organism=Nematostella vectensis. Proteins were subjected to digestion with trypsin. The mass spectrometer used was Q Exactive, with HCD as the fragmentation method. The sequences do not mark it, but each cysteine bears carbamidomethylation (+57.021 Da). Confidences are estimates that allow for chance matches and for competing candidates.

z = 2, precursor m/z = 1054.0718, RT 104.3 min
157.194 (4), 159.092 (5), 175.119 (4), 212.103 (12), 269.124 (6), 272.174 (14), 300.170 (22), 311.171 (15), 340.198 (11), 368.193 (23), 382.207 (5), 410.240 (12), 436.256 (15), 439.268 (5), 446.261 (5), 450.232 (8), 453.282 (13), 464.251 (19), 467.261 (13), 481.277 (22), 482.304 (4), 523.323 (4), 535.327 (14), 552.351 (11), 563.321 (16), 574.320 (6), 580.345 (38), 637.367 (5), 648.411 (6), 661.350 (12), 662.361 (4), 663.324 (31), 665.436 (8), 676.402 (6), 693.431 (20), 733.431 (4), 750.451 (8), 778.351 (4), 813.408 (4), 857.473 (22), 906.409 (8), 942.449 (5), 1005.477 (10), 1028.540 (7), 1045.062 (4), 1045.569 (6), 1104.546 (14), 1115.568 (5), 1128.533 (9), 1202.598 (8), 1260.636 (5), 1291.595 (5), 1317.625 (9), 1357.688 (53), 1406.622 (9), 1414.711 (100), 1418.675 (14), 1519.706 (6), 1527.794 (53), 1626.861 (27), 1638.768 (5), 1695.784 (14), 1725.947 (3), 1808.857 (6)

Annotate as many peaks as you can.
175.12 y1 +R, 663.32 y6, 778.35 y7 +D, 906.41 y8 +Q, 1005.48 y9 +V, 1104.55 y10 +V, 1260.64 y12 +GV, 1357.69 y13 +P, 1414.71 y14 +G, 1527.79 y15 +I, 1626.86 y16 +V, 1725.95 y17 +V, 382.21 b4, 481.28 b5 +V, 580.35 b6 +V, 693.43 b7 +I, 750.45 b8 +G, 464.25 b5-NH3, 563.32 b6-NH3, 676.40 b7-NH3, 733.43 b8-NH3, 453.28 a5, 552.35 a6, 665.44 a7, 1045.06 prec-H2O(2+), 212.10 internal PN, 269.12 internal GPN, 311.17 internal PNV, 368.19 internal GPNV, 410.24 internal PNVV, 523.32 internal PNVVI, 1045.57 prec-H2O(2+)+i

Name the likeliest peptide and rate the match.
IGPNVVIGPGVVVQDGACLSR, secure, 99%
Another precursor seems to contribute: DANCQLDYWESDEPIPR (2+), giving 272.17 y2, 813.41 y7, 942.45 y8, 1128.53 y9, 1291.60 y10, 1406.62 y11, 1519.71 y12